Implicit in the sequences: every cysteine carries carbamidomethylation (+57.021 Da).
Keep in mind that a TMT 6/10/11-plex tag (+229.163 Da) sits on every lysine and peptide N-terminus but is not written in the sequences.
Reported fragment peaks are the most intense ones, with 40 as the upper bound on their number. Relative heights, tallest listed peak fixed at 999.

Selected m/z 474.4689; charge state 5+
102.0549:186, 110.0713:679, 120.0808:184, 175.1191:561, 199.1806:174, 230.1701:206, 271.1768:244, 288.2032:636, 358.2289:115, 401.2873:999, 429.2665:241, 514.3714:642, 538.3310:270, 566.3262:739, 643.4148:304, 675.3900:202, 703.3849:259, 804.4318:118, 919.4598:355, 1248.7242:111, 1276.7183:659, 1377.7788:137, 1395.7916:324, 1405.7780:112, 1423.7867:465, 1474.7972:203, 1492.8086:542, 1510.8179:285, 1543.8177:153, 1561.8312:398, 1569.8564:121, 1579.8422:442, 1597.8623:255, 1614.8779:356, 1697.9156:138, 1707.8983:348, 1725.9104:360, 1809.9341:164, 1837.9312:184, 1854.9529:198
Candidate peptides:
#1 QAHHTDKFSSQELILR, probability 0.99
Monoisotopic mass: 2367.3065 Da | Error: +0.7 ppm | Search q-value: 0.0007 | Source protein: Protein-glutamine gamma-glutamyltransferase E (TGM3, Q08188) | Stretches of unproven order: none
Matched peaks:
102.0549:186 = imm E, 110.0713:679 = imm H, 120.0808:184 = imm F, 175.1191:561 = y1, 199.1806:174 = n/a, 230.1701:206 = tag ion, 271.1768:244 = y2-NH3, 288.2032:636 = y2, 358.2289:115 = b1, 401.2873:999 = y3, 429.2665:241 = b2, 514.3714:642 = y4, 538.3310:270 = a3, 566.3262:739 = b3, 643.4148:304 = y5, 675.3900:202 = a4, 703.3849:259 = b4, 804.4318:118 = b5, 919.4598:355 = b6, 1248.7242:111 = a7, 1276.7183:659 = b7, 1377.7788:137 = n/a, 1395.7916:324 = a8, 1405.7780:112 = b8-H2O, 1423.7867:465 = b8, 1474.7972:203 = n/a, 1492.8086:542 = b9-H2O, 1510.8179:285 = b9, 1543.8177:153 = n/a, 1561.8312:398 = n/a, 1569.8564:121 = a10, 1579.8422:442 = b10-H2O, 1597.8623:255 = b10, 1614.8779:356 = n/a, 1697.9156:138 = a11, 1707.8983:348 = b11-H2O, 1725.9104:360 = b11, 1809.9341:164 = n/a, 1837.9312:184 = b12-NH3, 1854.9529:198 = b12

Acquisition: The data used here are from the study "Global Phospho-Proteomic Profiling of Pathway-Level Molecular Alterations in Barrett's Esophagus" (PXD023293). This one is from Homo sapiens. Recorded for this sample: material: esophageal biopsy; multiplexed: Barrett's esophagus, paired adjacent normal and non-Barrett's control biopsies. The proteins underwent trypsin digestion. Mass spectrometer: Q Exactive HF-X. Charge deconvolution was applied to those fragments whose charge was readable.